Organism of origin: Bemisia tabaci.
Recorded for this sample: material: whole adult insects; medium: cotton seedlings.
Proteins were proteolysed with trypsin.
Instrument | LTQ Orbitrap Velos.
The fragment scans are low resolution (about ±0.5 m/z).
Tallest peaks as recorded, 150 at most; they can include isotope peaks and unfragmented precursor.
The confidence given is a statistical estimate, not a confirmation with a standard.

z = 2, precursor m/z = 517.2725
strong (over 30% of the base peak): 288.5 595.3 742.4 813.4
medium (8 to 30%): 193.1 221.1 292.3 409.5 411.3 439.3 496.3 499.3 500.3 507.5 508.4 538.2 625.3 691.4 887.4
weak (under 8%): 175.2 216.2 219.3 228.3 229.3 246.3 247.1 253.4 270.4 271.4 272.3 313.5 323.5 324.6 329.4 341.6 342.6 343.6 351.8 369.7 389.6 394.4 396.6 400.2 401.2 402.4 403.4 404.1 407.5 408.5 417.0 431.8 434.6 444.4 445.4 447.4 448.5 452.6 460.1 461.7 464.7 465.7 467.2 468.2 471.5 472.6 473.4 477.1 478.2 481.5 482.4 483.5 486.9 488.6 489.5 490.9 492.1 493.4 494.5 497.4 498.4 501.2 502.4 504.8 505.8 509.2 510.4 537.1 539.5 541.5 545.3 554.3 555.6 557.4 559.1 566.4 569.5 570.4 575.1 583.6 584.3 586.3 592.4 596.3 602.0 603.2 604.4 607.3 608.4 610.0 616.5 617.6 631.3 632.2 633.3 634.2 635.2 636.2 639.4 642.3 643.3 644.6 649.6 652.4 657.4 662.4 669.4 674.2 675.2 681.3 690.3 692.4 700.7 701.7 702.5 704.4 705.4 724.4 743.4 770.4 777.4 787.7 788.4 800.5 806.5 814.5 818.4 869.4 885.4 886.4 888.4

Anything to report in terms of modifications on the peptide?
No, none.

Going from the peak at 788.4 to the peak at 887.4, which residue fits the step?
They sit 99.0 apart, and that matches valine (V) (residue mass 99.1).

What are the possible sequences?
GYAFVSYVK - almost certain, 99%

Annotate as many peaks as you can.
- 496.3: y4
- 595.3: y5
- 742.4: y6
- 813.4: y7
- 221.1: b2
- 439.3: b4
- 538.2: b5
- 625.3: b6
- 788.4: b7
- 887.4: b8
- 869.4: b8-H2O
- 193.1: a2
- 508.4: precursor-H2O 2+
- 497.4: y4 13C
- 596.3: y5 13C
- 743.4: y6 13C
- 814.5: y7 13C
- 888.4: b8 13C

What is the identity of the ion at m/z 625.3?
m/z: 625.3 | Ion: b6 | Description: the first 6 residues (GYAFVS), charge 1+